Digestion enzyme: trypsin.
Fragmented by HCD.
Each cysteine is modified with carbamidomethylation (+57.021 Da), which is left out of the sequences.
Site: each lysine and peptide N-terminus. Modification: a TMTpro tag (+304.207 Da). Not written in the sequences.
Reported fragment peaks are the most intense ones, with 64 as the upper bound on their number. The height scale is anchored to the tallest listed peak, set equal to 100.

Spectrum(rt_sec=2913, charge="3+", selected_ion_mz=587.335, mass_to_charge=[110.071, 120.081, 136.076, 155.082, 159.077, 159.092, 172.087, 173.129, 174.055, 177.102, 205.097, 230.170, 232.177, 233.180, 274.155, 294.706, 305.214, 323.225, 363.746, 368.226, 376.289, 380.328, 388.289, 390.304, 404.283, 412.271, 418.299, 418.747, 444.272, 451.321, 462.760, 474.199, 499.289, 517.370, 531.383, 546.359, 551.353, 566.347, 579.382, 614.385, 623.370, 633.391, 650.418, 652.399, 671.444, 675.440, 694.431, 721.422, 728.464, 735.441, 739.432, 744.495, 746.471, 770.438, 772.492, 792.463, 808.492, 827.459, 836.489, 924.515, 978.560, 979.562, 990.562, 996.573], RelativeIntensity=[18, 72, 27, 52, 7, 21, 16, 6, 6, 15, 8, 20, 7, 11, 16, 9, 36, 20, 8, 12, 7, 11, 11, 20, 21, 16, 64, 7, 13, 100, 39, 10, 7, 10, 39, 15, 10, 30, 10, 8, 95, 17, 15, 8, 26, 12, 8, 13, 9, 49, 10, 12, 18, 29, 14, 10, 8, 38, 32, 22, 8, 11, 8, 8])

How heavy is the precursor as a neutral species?
Neutral mass = 3 × (m/z − 1.00728) = 1758.983 Da.

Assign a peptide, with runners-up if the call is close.
ILGM(+15.99)TPGFGDK
Est. probability: 0.99
Other candidates: none

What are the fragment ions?
120.081 (imm F), 155.082 (internal PG), 177.102 (internal GF-28), 205.097 (internal GF), 305.214 (whole tag), 390.304 (a1), 418.299 (b1), 451.321 (y1), 462.760 (y6(2+)), 474.199 (internal PGFGD), 531.383 (b2), 566.347 (y2), 623.370 (y3), 671.444 (b4-64), 735.441 (b4), 770.438 (y4), 772.492 (b5-64), 808.492 (a5), 827.459 (y5), 836.489 (b5), 924.515 (y6), 990.562 (b7)

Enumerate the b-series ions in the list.
b1, b2, b4, b5 and b7.

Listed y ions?
y1, y2, y3, y4, y5 and y6.